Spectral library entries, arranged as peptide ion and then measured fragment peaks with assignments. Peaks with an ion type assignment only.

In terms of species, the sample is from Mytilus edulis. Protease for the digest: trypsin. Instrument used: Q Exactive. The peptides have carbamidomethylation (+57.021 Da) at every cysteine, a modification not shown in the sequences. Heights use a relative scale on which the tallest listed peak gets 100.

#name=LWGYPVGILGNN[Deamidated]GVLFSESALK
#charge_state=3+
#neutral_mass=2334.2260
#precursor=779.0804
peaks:
169.1331		22 internal-PV-CO
197.1280		13 internal-PV
199.1797		6 internal-IL-CO
217.0810		6 internal-SE
227.1749		6 internal-IL
254.1490		29 internal-PVG
260.1965		22 y2
272.1748		23 a2
300.1699		26 b2
357.1909		30 b3
367.2307		22 internal-PVGI
418.2644		24 y4
480.3180		12 internal-PVGIL
492.2582		25 a4
520.2542		12 b4
547.3049		17 y5
634.3382		76 y6
716.3740		13 b6
745.4028		13 a7
773.3954		31 b7
781.4066		100 y7
886.4758		32 b8
894.4946		95 y8
993.5564		18 y9
1050.5795		36 y10
1165.6122		19 y11
1319.6520		12 y13-NH3
1336.6665		29 y13
1449.7606		7 y14
1450.7522		10 y14 13C
Chance of being right: 0.98